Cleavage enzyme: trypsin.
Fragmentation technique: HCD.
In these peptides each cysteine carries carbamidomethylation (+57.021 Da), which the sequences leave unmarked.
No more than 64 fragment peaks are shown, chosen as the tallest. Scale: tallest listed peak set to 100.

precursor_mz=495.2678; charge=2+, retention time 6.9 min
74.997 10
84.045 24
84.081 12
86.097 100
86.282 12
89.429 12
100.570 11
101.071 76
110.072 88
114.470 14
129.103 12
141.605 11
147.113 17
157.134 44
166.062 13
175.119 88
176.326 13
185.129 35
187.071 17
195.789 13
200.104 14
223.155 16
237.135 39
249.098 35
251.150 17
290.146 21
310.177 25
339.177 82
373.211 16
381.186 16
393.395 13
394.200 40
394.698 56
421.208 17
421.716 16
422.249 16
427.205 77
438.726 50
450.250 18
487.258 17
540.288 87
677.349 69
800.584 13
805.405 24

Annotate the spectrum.
86.097 imm. L/I, 175.119 y1+, 110.072 imm. H, 540.288 y4+, 339.177 y5++, 427.205 y3+, 101.071 imm. Q, 677.349 y5+, 394.698 y6-NH3++, 438.726 y7++, 157.134 a2+, 394.200 y6-H2O++, 185.129 b2+, 805.405 y6+, 84.045 imm. Q-NH3, 290.146 y2+, 450.250 b4+, 251.150 internal HI, 422.249 a4+, 223.155 internal HI-CO, 200.104 internal AQ

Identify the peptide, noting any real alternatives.
- LAQHIHDR	0.99

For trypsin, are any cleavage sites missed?
Missed cleavages: none.

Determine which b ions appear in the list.
b2 and b4.

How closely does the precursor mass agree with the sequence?
Taking 495.2674 as the calculated m/z, the error equals +0.8 ppm.

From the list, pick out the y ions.
y1, y2, y3, y4, y5, y6 and y7.